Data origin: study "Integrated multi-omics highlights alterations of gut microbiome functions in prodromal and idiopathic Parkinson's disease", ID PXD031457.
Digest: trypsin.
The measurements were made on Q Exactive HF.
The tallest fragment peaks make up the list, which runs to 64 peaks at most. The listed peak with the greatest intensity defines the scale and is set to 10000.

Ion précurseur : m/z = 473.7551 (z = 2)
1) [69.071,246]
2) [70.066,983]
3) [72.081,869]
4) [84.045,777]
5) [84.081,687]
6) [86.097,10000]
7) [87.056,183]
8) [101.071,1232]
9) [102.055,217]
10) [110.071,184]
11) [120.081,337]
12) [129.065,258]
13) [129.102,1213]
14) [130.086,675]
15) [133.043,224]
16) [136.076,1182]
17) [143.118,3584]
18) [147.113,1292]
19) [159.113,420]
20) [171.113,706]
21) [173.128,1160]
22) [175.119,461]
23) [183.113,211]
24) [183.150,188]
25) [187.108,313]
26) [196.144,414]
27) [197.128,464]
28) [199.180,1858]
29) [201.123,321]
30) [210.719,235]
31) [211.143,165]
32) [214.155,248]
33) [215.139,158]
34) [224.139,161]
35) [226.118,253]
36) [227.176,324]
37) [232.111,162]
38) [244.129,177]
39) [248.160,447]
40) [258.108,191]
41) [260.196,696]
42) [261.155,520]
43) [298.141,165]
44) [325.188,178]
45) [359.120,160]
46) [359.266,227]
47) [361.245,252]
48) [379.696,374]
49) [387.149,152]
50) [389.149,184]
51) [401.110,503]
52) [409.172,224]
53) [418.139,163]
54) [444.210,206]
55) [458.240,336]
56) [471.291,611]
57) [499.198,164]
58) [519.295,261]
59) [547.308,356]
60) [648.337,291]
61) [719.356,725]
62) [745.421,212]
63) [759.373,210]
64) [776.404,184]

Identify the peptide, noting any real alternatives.
- GLQEC(cam)VLK (confidence 0.99)

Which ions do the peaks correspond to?
m/z 72.081: immonium V
m/z 84.045: immonium E-18
m/z 84.081: immonium K-17
m/z 86.097: immonium L/I
m/z 101.071: immonium Q
m/z 102.055: immonium E
m/z 129.102: y1-18
m/z 130.086: y1-17
m/z 133.043: immonium C(cam)
m/z 143.118: a2
m/z 147.113: y1
m/z 171.113: b2
m/z 258.108: int(QE)
m/z 260.196: y2
m/z 359.266: y3
m/z 379.696: y6-18(2+)
m/z 389.149: int(EC(cam)V)
m/z 418.139: int(QEC(cam))
m/z 519.295: y4
m/z 648.337: y5
m/z 759.373: y6-17
m/z 776.404: y6

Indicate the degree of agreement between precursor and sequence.
Expected m/z 473.7550; deviation +0.3 ppm.

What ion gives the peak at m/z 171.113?
m/z: 171.113 | Ion: b2 | Description: the first 2 residues (GL), charge 1+

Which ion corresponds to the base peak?
m/z 86.097 is identified as immonium L/I, representing the immonium ion of leucine or isoleucine.

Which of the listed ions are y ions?
y1, y2, y3, y4, y5 and y6.